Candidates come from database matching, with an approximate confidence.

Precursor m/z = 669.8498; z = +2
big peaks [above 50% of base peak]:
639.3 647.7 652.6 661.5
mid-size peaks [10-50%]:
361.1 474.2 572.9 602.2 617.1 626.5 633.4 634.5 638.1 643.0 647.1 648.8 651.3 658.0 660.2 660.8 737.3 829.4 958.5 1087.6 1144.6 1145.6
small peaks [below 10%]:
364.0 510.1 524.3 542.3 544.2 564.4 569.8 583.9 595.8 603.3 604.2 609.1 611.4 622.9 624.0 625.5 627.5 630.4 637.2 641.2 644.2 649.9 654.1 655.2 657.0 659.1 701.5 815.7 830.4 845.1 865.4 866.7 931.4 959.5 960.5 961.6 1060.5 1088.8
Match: H(cam)GEEQVKIWR
Reliability: low
Alternatives: (cam)-HGEEQVKIWR - low
From protein: Phosphoglycerate mutase 2 (Pgam2, O70250); Precursor neutral mass: 1337.685 Da
Fragment annotation, taking the likeliest candidate: 361.1 -> y2; 474.2 -> y3; 510.1 -> b4; 544.2 -> y8++; 572.9 -> y9++; 602.2 -> y4; 603.3 -> y4 iso1; 638.1 -> b5; 660.8 -> precursor-H2O++; 737.3 -> b6; 829.4 -> y6; 830.4 -> y6 iso1; 865.4 -> b7; 958.5 -> y7; 959.5 -> y7 iso1; 1087.6 -> y8; 1088.8 -> y8 iso1; 1144.6 -> y9; 1145.6 -> y9 iso1

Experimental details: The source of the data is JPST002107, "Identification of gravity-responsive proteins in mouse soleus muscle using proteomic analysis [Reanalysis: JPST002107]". Origin (species): Mus musculus. Recorded for this sample: strain: C57BL/6J; material: soleus muscle; treatment: hypergravity. The enzyme used for digestion was trypsin. Instrument = LTQ Orbitrap Elite. Fragment m/z values are accurate only to about 0.5.